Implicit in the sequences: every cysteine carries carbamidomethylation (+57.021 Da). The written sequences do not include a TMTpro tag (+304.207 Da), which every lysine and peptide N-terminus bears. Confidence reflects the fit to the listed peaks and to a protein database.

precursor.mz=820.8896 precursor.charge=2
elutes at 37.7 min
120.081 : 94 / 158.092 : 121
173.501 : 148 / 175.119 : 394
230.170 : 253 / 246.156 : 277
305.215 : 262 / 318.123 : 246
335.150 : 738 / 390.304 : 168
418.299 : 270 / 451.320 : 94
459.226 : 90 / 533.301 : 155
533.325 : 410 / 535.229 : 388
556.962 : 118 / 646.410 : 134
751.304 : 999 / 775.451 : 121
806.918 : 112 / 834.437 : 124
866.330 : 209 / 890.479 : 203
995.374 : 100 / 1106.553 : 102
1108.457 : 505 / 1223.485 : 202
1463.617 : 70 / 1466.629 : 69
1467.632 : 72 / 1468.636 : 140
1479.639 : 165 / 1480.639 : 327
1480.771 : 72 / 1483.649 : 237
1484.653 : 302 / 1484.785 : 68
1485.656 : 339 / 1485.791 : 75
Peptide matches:
#1 LDIEDSEAECR | near certain
Matched intensity: 62%; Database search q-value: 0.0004; Protein's organism: Rattus norvegicus
Assigned peaks:
  158.092 y1-NH3+
  175.119 y1+
  305.215 cleaved tag
  318.123 y2-NH3+
  335.150 y2+
  390.304 a1+
  418.299 b1+
  533.325 b2+
  535.229 y4+
  646.410 b3+
  751.304 y6+
  775.451 b4+
  866.330 y7+
  890.479 b5+
  995.374 y8+
  1106.553 b7+
  1108.457 y9+
  1223.485 y10+

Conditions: Organism(s): Rattus norvegicus. The protease used was trypsin. Mass spectrometer Orbitrap Fusion, fragmentation HCD.